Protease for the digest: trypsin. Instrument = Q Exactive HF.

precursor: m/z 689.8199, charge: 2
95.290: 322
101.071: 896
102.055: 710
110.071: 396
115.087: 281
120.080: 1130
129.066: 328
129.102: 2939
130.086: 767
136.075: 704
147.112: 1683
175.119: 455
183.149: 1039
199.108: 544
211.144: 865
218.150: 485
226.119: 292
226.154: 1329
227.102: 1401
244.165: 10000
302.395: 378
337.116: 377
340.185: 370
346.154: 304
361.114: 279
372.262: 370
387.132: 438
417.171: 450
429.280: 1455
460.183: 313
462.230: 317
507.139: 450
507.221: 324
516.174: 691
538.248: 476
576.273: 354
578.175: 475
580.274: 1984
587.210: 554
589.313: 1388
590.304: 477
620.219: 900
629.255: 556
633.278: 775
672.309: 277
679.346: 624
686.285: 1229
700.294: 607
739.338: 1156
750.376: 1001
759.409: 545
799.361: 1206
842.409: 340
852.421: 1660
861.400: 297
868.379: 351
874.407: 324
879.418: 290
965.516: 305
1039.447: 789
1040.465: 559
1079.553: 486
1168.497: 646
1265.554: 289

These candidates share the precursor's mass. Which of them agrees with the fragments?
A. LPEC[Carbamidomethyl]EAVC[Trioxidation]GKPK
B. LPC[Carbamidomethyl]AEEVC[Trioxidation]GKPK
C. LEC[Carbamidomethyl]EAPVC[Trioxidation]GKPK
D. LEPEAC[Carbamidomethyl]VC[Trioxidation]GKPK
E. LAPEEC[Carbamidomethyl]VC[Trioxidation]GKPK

Final answer: A, LPEC[Carbamidomethyl]EAVC[Trioxidation]GKPK.

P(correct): 90%
Fragment matches: 102.06 is E immonium | 129.10 is y1-H2O | 130.09 is y1-NH3 | 147.11 is y1 | 183.15 is a2 | 199.11 is internal-PE-CO | 211.14 is b2 | 226.15 is y2-H2O | 227.10 is internal-PE | 244.17 is y2 | 337.12 is internal-C[Trioxidation]GK | 340.19 is b3 | 361.11 is internal-C[Carbamidomethyl]EA | 372.26 is y3 | 387.13 is internal-PEC[Carbamidomethyl] | 429.28 is y4 | 460.18 is internal-C[Carbamidomethyl]EAV | 516.17 is internal-PEC[Carbamidomethyl]E | 580.27 is y5 | 587.21 is internal-PEC[Carbamidomethyl]EA | 629.26 is b5 | 633.28 is y11++ | 679.35 is y6 | 700.29 is b6 | 750.38 is y7 | 799.36 is b7 | 861.40 is y8-H2O | 879.42 is y8 | 1039.45 is y9 | 1168.50 is y10 | 1265.55 is y11